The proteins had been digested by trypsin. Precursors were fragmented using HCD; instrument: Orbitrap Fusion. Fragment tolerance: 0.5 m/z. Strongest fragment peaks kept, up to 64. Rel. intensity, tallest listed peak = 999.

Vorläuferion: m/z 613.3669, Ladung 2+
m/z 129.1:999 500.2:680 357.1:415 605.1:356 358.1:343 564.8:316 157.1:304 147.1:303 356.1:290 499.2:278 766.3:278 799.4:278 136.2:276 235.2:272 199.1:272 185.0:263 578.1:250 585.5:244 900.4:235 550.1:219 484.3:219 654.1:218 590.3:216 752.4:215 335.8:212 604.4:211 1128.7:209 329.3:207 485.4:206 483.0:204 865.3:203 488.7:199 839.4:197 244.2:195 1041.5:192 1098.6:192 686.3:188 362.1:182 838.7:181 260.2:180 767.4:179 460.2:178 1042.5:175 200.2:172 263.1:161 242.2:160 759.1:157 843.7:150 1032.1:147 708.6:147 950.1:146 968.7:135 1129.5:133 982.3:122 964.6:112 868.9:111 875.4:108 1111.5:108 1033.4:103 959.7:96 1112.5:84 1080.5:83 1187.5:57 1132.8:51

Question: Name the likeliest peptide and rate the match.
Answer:
  PSGNALNALKLK (confidence 99%)

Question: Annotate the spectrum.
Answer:
- 129.1: y1-H2O
- 147.1: y1
- 157.1: a2
- 185.0: b2
- 260.2: y2
- 356.1: b4
- 484.3: y4-NH3
- 564.8: y11++
- 604.4: precursor-H2O++
- 605.1: precursor-NH3++
- 654.1: b7
- 686.3: y6
- 799.4: y7
- 1041.5: y10
- 1111.5: y11-NH3
- 1112.5: y11-NH3 M+1
- 1128.7: y11

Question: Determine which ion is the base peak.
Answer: The ion y1-H2O gives the peak at m/z 129.1; it corresponds to the last residue (K), charge 1+ after loss of water.

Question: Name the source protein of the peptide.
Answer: creatine kinase (ckb.S, A0A8J1LPR8), residues 2 to 13 (not unique: other genes encoding it, 1).

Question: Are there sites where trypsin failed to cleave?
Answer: 1, located after K10.